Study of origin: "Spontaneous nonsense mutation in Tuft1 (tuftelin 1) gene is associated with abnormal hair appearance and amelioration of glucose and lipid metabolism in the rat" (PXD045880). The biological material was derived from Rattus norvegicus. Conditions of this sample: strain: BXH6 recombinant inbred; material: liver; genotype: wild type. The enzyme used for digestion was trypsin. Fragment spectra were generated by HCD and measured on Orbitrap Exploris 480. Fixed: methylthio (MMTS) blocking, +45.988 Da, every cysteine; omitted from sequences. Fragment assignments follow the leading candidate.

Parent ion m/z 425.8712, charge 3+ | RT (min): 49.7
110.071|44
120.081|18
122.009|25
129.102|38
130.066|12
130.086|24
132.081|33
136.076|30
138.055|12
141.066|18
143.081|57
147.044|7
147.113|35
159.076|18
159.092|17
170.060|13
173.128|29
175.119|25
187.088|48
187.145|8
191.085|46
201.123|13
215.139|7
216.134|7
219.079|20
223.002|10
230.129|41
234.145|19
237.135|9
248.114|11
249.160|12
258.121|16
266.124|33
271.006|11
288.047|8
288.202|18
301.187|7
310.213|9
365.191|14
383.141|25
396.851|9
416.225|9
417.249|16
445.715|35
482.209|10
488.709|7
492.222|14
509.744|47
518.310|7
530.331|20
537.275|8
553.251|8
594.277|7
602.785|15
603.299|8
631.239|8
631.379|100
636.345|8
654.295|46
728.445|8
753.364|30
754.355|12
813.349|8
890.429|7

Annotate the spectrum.
  147.11 y1
  234.15 y2
  383.14 y3
  482.21 y4
  553.25 y5
  654.30 y6
  753.36 y7
  890.43 y8
  445.72 y8 2+
  509.74 y10 2+
  602.79 y11 2+
  258.12 b2
  129.10 y1-H2O
  130.09 y1-NH3
  216.13 y2-H2O
  594.28 y11-NH3 2+
  230.13 a2
  266.12 int GAH
  365.19 int GAHV
  110.07 Imm-H
  159.09 Imm-W

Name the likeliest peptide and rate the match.
1) AWGAHVTAVCSK - almost certain, 99%

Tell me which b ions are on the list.
b2.